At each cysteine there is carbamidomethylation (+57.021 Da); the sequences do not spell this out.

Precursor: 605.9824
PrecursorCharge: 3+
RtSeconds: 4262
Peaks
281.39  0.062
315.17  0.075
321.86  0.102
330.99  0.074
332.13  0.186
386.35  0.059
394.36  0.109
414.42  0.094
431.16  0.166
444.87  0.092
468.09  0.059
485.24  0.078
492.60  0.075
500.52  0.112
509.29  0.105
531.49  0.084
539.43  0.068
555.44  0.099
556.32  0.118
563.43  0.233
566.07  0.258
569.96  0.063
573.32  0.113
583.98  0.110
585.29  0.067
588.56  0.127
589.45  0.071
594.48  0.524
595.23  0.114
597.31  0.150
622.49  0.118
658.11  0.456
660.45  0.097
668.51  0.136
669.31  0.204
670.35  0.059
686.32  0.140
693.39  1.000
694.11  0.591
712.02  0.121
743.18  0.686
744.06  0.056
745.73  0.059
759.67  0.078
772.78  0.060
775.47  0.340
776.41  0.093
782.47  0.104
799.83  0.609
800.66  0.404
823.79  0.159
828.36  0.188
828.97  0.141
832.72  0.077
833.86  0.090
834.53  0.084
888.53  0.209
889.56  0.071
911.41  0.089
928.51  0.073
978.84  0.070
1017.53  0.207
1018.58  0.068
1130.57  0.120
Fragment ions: 315.17 b3-NH3+, 332.13 b3+, 394.36 y3+, 431.16 b4+, 444.87 y7++, 485.24 b5-NH3+, 509.29 y8++, 531.49 y4+, 566.07 y9++, 569.96 b11-H2O++, 573.32 b6+, 622.49 y10++, 658.11 y11++, 660.45 y5+, 669.31 b7-NH3+, 670.35 b7-NH3+ M+1, 686.32 b7+, 693.39 y12++, 712.02 b13++, 743.18 y13++, 775.47 y6+, 776.41 y6+ M+1, 799.83 y14++, 828.36 y15++, 888.53 y7+, 889.56 y7+ M+1, 911.41 b9-NH3+, 928.51 b9+, 1017.53 y8+, 1018.58 y8+ M+1, 1130.57 y9+
Peptide candidates:
* CGNVAAILELDEHLQK[Label:13C(6)]	high
Formula: C71[13C]6H128N22O26S
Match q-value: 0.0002
Organism: Mus musculus
Measured neutral mass: 1814.925 Da
Residues the ladder does not order: L14-K16

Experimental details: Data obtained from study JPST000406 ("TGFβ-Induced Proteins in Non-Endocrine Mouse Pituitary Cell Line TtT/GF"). Organism: Mus musculus. The sample: strain: TtT/GF; material: cultured cells; silac mix: vehicle (light) and TGFβ (heavy); fraction: fraction 5. Digested with trypsin. Instrument | LTQ Orbitrap. Fragment tolerance: 0.5 m/z.